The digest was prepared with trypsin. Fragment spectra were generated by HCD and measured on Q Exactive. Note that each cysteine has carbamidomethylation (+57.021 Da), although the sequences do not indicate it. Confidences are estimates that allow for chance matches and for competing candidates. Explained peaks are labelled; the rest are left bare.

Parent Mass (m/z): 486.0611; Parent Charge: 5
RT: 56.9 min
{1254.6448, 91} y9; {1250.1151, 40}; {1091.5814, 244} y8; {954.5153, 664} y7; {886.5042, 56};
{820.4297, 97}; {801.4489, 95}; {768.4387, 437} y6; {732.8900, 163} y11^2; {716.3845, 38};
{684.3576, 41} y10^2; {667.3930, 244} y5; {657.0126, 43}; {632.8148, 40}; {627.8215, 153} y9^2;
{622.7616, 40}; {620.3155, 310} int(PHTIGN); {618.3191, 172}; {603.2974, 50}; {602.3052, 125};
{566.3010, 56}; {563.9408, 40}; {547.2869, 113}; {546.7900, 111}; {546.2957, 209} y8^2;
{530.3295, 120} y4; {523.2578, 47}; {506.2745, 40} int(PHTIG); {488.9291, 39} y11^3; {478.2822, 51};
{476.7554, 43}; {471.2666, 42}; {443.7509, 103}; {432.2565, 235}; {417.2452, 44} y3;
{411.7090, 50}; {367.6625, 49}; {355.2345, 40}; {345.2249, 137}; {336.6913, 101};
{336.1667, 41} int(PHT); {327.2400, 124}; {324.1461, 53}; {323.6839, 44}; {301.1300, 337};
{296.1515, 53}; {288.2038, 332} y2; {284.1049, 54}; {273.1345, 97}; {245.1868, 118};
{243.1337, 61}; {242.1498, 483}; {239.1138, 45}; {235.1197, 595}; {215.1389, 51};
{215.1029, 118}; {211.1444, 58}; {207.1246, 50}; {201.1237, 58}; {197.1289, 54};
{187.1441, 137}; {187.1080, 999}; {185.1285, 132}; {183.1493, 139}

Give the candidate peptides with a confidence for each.
AATVPHTIGNPLYHWTHLELR
How sure: almost certain, 98%

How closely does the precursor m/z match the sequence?
The error is +1.5 ppm, given a calculated m/z of 486.0604.

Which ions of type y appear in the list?
y2, y3, y4, y5, y6, y7, y8, y9, y10 and y11.

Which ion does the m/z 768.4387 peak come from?
That's y6 at m/z 768.4387, in other words the last 6 residues (THLELR), charge 1+.